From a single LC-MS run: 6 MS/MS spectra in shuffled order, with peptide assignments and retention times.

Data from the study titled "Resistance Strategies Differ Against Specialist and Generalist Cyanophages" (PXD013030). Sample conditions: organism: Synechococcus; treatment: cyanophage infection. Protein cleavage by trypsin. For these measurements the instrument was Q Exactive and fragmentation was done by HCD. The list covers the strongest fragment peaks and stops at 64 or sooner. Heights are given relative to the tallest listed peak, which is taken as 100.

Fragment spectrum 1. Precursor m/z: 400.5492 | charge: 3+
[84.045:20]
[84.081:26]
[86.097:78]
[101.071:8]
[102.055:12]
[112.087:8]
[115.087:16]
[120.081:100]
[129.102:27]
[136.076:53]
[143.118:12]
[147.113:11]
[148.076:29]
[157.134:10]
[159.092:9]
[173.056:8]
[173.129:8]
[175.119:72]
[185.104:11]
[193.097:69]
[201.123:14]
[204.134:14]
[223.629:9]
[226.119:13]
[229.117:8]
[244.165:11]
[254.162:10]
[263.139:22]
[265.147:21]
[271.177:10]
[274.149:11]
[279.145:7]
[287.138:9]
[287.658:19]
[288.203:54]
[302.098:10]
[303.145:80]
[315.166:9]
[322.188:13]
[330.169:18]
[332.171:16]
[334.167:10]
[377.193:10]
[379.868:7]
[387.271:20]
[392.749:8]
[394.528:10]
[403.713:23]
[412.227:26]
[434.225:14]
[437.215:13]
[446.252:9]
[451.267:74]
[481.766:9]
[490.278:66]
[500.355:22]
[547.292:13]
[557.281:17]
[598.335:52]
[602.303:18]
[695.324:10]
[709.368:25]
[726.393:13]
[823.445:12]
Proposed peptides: {"GYRPQFYIR": "high, 99%"}
Assigned peaks:
[84.045:20] (Q-NH3 immonium)
[84.081:26] (?)
[86.097:78] (L/I immonium)
[101.071:8] (Q immonium)
[102.055:12] (?)
[112.087:8] (R-NH3 immonium)
[115.087:16] (?)
[120.081:100] (F immonium)
[129.102:27] (?)
[136.076:53] (Y immonium)
[143.118:12] (?)
[147.113:11] (?)
[148.076:29] (?)
[157.134:10] (?)
[159.092:9] (?)
[173.056:8] (?)
[173.129:8] (?)
[175.119:72] (y1)
[185.104:11] (?)
[193.097:69] (a2)
[201.123:14] (?)
[204.134:14] (?)
[223.629:9] (?)
[226.119:13] (int PQ)
[229.117:8] (?)
[244.165:11] (?)
[254.162:10] (int RP)
[263.139:22] (?)
[265.147:21] (?)
[271.177:10] (y2-NH3)
[274.149:11] (?)
[279.145:7] (?)
[287.138:9] (?)
[287.658:19] (?)
[288.203:54] (y2)
[302.098:10] (?)
[303.145:80] (?)
[315.166:9] (?)
[322.188:13] (?)
[330.169:18] (?)
[332.171:16] (?)
[334.167:10] (?)
[377.193:10] (b3)
[379.868:7] (?)
[387.271:20] (?)
[392.749:8] (?)
[394.528:10] (?)
[403.713:23] (y6-NH3 2+)
[412.227:26] (y6 2+)
[434.225:14] (?)
[437.215:13] (?)
[446.252:9] (?)
[451.267:74] (y3)
[481.766:9] (y7-NH3 2+)
[490.278:66] (y7 2+)
[500.355:22] (?)
[547.292:13] (?)
[557.281:17] (?)
[598.335:52] (y4)
[602.303:18] (b5)
[695.324:10] (?)
[709.368:25] (y5-NH3)
[726.393:13] (y5)
[823.445:12] (y6)
RT (min): 113.6

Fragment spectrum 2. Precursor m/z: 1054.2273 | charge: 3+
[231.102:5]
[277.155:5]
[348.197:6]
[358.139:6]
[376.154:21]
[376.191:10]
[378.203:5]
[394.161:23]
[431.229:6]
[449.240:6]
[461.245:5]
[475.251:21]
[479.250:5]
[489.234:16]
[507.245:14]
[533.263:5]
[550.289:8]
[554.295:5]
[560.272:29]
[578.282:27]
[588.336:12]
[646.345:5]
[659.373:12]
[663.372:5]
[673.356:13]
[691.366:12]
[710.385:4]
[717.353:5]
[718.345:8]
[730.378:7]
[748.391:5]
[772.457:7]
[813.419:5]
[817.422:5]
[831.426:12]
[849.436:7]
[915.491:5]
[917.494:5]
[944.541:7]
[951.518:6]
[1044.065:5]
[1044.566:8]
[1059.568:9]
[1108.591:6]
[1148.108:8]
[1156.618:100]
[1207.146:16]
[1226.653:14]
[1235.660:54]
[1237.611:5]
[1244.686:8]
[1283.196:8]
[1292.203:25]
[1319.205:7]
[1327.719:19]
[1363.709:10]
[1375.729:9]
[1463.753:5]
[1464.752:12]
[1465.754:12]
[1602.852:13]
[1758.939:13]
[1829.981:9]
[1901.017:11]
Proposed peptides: {"ETYLALGTPGASVAAGVNLMK[Carbamidomethyl]DTALAIVNDK": "fairly high, 90%"}
Assigned peaks:
[231.102:5] (?)
[277.155:5] (int YL)
[348.197:6] (?)
[358.139:6] (?)
[376.154:21] (b3-H2O)
[376.191:10] (?)
[378.203:5] (int TYL)
[394.161:23] (b3)
[431.229:6] (?)
[449.240:6] (int TYLA)
[461.245:5] (?)
[475.251:21] (y4)
[479.250:5] (a4)
[489.234:16] (b4-H2O)
[507.245:14] (b4)
[533.263:5] (?)
[550.289:8] (a5)
[554.295:5] (?)
[560.272:29] (b5-H2O)
[578.282:27] (b5)
[588.336:12] (y5)
[646.345:5] (?)
[659.373:12] (y6)
[663.372:5] (a6)
[673.356:13] (b6-H2O)
[691.366:12] (b6)
[710.385:4] (?)
[717.353:5] (?)
[718.345:8] (?)
[730.378:7] (b7-H2O)
[748.391:5] (b7)
[772.457:7] (y7)
[813.419:5] (?)
[817.422:5] (?)
[831.426:12] (b8-H2O)
[849.436:7] (b8)
[915.491:5] (y17 2+)
[917.494:5] (?)
[944.541:7] (y9)
[951.518:6] (?)
[1044.065:5] (y20 2+)
[1044.566:8] (y20 2+ isotope)
[1059.568:9] (y10)
[1108.591:6] (?)
[1148.108:8] (y23-NH3 2+)
[1156.618:100] (y23 2+)
[1207.146:16] (y24 2+)
[1226.653:14] (?)
[1235.660:54] (y25 2+)
[1237.611:5] (?)
[1244.686:8] (y11)
[1283.196:8] (y26-H2O 2+)
[1292.203:25] (y26 2+)
[1319.205:7] (y27-NH3 2+)
[1327.719:19] (y27 2+)
[1363.709:10] (?)
[1375.729:9] (y12)
[1463.753:5] (?)
[1464.752:12] (?)
[1465.754:12] (?)
[1602.852:13] (y14)
[1758.939:13] (y16)
[1829.981:9] (y17)
[1901.017:11] (y18)
RT (min): 227.8

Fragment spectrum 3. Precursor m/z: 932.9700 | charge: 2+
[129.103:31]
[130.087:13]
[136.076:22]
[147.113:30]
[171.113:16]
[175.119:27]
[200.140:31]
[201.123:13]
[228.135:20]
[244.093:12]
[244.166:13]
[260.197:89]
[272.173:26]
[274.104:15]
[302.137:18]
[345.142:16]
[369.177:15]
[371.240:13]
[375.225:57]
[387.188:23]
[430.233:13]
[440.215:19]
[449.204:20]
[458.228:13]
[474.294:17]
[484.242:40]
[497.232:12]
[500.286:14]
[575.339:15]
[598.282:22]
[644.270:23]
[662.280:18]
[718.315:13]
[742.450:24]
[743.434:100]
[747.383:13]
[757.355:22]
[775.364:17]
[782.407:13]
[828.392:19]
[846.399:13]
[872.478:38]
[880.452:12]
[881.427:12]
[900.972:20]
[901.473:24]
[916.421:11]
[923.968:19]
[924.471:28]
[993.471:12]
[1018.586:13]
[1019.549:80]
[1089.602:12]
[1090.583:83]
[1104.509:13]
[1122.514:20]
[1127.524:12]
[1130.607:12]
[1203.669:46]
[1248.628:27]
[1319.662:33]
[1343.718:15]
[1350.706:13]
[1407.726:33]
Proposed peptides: {"LGTDAGM[Oxidation]LAFEPATVN[Deamidated]IK": "high, 99%"}
Assigned peaks:
[129.103:31] (y1-H2O)
[130.087:13] (y1-NH3)
[136.076:22] (?)
[147.113:30] (y1)
[171.113:16] (b2)
[175.119:27] (?)
[200.140:31] (?)
[201.123:13] (int TV)
[228.135:20] (?)
[244.093:12] (int DAG)
[244.166:13] (a3)
[260.197:89] (y2)
[272.173:26] (?)
[274.104:15] (int GTD)
[302.137:18] (?)
[345.142:16] (int GTDA)
[369.177:15] (b4-H2O)
[371.240:13] (?)
[375.225:57] (y3)
[387.188:23] (b4)
[430.233:13] (a5)
[440.215:19] (b5-H2O)
[449.204:20] (?)
[458.228:13] (b5)
[474.294:17] (y4)
[484.242:40] (int PATVN[Deamidated])
[497.232:12] (b6-H2O)
[500.286:14] (?)
[575.339:15] (y5)
[598.282:22] (b7-CH4SO)
[644.270:23] (b7-H2O)
[662.280:18] (b7)
[718.315:13] (?)
[742.450:24] (?)
[743.434:100] (y7)
[747.383:13] (?)
[757.355:22] (b8-H2O)
[775.364:17] (b8)
[782.407:13] (b9-CH4SO)
[828.392:19] (b9-H2O)
[846.399:13] (b9)
[872.478:38] (y8)
[880.452:12] (?)
[881.427:12] (?)
[900.972:20] (precursor-CH4SO 2+)
[901.473:24] (precursor-CH4SO 2+ isotope)
[916.421:11] (?)
[923.968:19] (precursor-H2O 2+)
[924.471:28] (precursor-NH3 2+)
[993.471:12] (b10)
[1018.586:13] (?)
[1019.549:80] (y9)
[1089.602:12] (?)
[1090.583:83] (y10)
[1104.509:13] (b11-H2O)
[1122.514:20] (b11)
[1127.524:12] (?)
[1130.607:12] (?)
[1203.669:46] (y11)
[1248.628:27] (?)
[1319.662:33] (?)
[1343.718:15] (y13-CH4SO)
[1350.706:13] (y12)
[1407.726:33] (y13)
RT (min): 163.2

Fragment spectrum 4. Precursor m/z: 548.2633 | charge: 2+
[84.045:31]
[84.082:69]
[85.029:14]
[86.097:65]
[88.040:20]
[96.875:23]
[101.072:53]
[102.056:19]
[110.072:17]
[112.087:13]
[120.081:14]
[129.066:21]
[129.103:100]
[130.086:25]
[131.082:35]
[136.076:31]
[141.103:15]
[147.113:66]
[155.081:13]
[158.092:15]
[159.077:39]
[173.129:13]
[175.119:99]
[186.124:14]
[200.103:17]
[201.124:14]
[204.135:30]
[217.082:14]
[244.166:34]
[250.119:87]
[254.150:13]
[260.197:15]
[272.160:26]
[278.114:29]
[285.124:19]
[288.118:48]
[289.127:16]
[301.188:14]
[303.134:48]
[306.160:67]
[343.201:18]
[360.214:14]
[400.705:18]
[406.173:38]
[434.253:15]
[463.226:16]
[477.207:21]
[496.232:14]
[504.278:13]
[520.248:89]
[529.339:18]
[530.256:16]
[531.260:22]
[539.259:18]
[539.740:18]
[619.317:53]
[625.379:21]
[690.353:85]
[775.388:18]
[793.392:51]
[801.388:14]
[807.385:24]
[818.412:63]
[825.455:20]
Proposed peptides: {"NYQAVGSGSGR": "high, 99%"}
Assigned peaks:
[84.045:31] (Q-NH3 immonium)
[84.082:69] (?)
[85.029:14] (?)
[86.097:65] (?)
[88.040:20] (?)
[96.875:23] (?)
[101.072:53] (Q immonium)
[102.056:19] (?)
[110.072:17] (?)
[112.087:13] (R-NH3 immonium)
[120.081:14] (?)
[129.066:21] (?)
[129.103:100] (?)
[130.086:25] (?)
[131.082:35] (?)
[136.076:31] (Y immonium)
[141.103:15] (?)
[147.113:66] (?)
[155.081:13] (?)
[158.092:15] (y1-NH3)
[159.077:39] (?)
[173.129:13] (?)
[175.119:99] (y1)
[186.124:14] (?)
[200.103:17] (?)
[201.124:14] (?)
[204.135:30] (?)
[217.082:14] (?)
[244.166:34] (?)
[250.119:87] (a2)
[254.150:13] (?)
[260.197:15] (?)
[272.160:26] (?)
[278.114:29] (b2)
[285.124:19] (?)
[288.118:48] (?)
[289.127:16] (?)
[301.188:14] (?)
[303.134:48] (?)
[306.160:67] (?)
[343.201:18] (?)
[360.214:14] (?)
[400.705:18] (y9-H2O 2+)
[406.173:38] (b3)
[434.253:15] (?)
[463.226:16] (y5)
[477.207:21] (b4)
[496.232:14] (?)
[504.278:13] (?)
[520.248:89] (y6)
[529.339:18] (?)
[530.256:16] (?)
[531.260:22] (?)
[539.259:18] (precursor-H2O 2+)
[539.740:18] (?)
[619.317:53] (y7)
[625.379:21] (?)
[690.353:85] (y8)
[775.388:18] (?)
[793.392:51] (?)
[801.388:14] (y9-NH3)
[807.385:24] (?)
[818.412:63] (y9)
[825.455:20] (?)
RT (min): 50.8

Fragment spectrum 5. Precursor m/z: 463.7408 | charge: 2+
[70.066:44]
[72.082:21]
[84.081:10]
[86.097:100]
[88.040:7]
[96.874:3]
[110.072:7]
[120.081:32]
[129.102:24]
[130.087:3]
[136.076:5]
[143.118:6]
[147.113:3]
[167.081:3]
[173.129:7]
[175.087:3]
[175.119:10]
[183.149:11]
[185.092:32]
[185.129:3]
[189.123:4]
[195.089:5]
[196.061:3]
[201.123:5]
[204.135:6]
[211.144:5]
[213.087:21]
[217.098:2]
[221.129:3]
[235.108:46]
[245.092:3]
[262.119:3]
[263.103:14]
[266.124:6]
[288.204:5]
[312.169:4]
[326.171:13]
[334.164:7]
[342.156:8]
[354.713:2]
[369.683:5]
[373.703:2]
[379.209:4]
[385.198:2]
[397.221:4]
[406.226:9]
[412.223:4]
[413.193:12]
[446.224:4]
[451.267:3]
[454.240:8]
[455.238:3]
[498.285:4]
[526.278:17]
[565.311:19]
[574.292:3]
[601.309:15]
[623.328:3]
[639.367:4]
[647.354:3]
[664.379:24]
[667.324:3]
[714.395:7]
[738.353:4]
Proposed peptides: {"DPLFGHALG": "high, 99%"}
Assigned peaks:
[70.066:44] (P immonium)
[72.082:21] (?)
[84.081:10] (?)
[86.097:100] (L/I immonium)
[88.040:7] (a1)
[96.874:3] (?)
[110.072:7] (H immonium)
[120.081:32] (F immonium)
[129.102:24] (?)
[130.087:3] (?)
[136.076:5] (?)
[143.118:6] (?)
[147.113:3] (?)
[167.081:3] (?)
[173.129:7] (?)
[175.087:3] (?)
[175.119:10] (?)
[183.149:11] (int PL-CO)
[185.092:32] (a2)
[185.129:3] (int AL)
[189.123:4] (y2)
[195.089:5] (int GH)
[196.061:3] (?)
[201.123:5] (?)
[204.135:6] (?)
[211.144:5] (int PL)
[213.087:21] (b2)
[217.098:2] (?)
[221.129:3] (?)
[235.108:46] (?)
[245.092:3] (?)
[262.119:3] (?)
[263.103:14] (?)
[266.124:6] (int GHA)
[288.204:5] (?)
[312.169:4] (?)
[326.171:13] (b3)
[334.164:7] (b6 2+)
[342.156:8] (int FGH)
[354.713:2] (?)
[369.683:5] (b7 2+)
[373.703:2] (?)
[379.209:4] (y4-H2O)
[385.198:2] (?)
[397.221:4] (y4)
[406.226:9] (y8 2+)
[412.223:4] (?)
[413.193:12] (int FGHA)
[446.224:4] (?)
[451.267:3] (?)
[454.240:8] (y5)
[455.238:3] (int LFGH)
[498.285:4] (?)
[526.278:17] (?)
[565.311:19] (?)
[574.292:3] (?)
[601.309:15] (y6)
[623.328:3] (int PLFGHA)
[639.367:4] (?)
[647.354:3] (?)
[664.379:24] (?)
[667.324:3] (b6)
[714.395:7] (y7)
[738.353:4] (b7)
RT (min): 145.1

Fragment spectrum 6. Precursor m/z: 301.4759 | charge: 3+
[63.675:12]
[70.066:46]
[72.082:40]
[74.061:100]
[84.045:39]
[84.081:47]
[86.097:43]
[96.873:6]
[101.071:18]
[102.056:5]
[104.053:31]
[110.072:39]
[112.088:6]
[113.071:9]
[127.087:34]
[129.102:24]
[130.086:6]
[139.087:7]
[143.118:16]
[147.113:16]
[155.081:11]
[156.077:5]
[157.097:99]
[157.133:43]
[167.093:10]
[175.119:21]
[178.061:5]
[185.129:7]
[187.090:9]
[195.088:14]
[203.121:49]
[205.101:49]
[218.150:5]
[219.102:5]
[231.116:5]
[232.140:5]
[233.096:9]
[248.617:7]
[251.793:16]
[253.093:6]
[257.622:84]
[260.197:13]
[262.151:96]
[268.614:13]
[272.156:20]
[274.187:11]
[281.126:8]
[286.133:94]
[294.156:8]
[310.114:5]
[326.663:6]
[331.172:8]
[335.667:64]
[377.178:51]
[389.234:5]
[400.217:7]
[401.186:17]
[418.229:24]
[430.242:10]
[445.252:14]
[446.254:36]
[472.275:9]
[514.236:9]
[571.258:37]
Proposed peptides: {"TMVGHN[Deamidated]SR": "high, 99%"}
Assigned peaks:
[63.675:12] (?)
[70.066:46] (?)
[72.082:40] (V immonium)
[74.061:100] (a1)
[84.045:39] (?)
[84.081:47] (?)
[86.097:43] (?)
[96.873:6] (?)
[101.071:18] (?)
[102.056:5] (?)
[104.053:31] (M immonium)
[110.072:39] (H immonium)
[112.088:6] (R-NH3 immonium)
[113.071:9] (?)
[127.087:34] (?)
[129.102:24] (int VG-CO)
[130.086:6] (?)
[139.087:7] (?)
[143.118:16] (?)
[147.113:16] (?)
[155.081:11] (?)
[156.077:5] (?)
[157.097:99] (int VG)
[157.133:43] (?)
[167.093:10] (int GH-CO)
[175.119:21] (y1)
[178.061:5] (?)
[185.129:7] (?)
[187.090:9] (?)
[195.088:14] (int GH)
[203.121:49] (int MV-CO)
[205.101:49] (a2)
[218.150:5] (?)
[219.102:5] (?)
[231.116:5] (int MV)
[232.140:5] (?)
[233.096:9] (b2)
[248.617:7] (y4-H2O 2+)
[251.793:16] (?)
[253.093:6] (int HN[Deamidated])
[257.622:84] (y4 2+)
[260.197:13] (?)
[262.151:96] (y2)
[268.614:13] (?)
[272.156:20] (?)
[274.187:11] (?)
[281.126:8] (?)
[286.133:94] (y5 2+)
[294.156:8] (int VGH)
[310.114:5] (int GHN[Deamidated])
[326.663:6] (y6-H2O 2+)
[331.172:8] (?)
[335.667:64] (y6 2+)
[377.178:51] (y3)
[389.234:5] (?)
[400.217:7] (?)
[401.186:17] (y7 2+)
[418.229:24] (?)
[430.242:10] (?)
[445.252:14] (?)
[446.254:36] (?)
[472.275:9] (?)
[514.236:9] (y4)
[571.258:37] (y5)
RT (min): 44.7